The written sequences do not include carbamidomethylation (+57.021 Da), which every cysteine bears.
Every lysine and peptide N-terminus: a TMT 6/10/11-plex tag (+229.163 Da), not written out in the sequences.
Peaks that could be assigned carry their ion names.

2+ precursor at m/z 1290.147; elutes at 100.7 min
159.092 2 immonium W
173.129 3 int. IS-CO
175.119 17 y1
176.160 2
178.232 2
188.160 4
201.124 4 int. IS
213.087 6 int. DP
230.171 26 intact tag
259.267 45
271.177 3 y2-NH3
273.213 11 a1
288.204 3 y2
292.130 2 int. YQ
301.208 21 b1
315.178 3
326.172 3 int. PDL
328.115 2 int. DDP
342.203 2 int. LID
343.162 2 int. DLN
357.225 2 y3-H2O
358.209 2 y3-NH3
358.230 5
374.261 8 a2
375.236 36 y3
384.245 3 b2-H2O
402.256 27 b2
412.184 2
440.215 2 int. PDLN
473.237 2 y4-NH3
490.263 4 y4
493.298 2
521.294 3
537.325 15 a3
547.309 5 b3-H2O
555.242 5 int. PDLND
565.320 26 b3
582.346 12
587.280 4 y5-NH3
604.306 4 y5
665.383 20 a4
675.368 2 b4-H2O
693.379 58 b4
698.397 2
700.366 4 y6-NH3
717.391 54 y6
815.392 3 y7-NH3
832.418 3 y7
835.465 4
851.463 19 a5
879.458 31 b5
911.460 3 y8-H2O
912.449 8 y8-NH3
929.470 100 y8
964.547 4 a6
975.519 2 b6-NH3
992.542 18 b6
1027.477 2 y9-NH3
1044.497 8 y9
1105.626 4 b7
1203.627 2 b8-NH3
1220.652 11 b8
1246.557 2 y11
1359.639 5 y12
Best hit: ATYQWLIDISDDPDLNDSLR - 99%
Elemental formula: C111[13C]4H176N27[15N]O39
Monoisotopic mass: 2578.2754 Da
Share of listed intensity explained: 88%
Cleavages seen: 18 of 19
Protein match: Protein CotJC (cotJC, Q45538)
Order not shown by the fragments: S10-D11

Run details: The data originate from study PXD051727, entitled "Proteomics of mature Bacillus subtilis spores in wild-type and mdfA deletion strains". This sample is of Bacillus subtilis PY79 origin. Experimental condition: strain: PY79; material: mature spores; extract: high pH reversed-phase peptide fraction; fraction: 3. The proteins were cleaved with trypsin. The instrument was Orbitrap Fusion.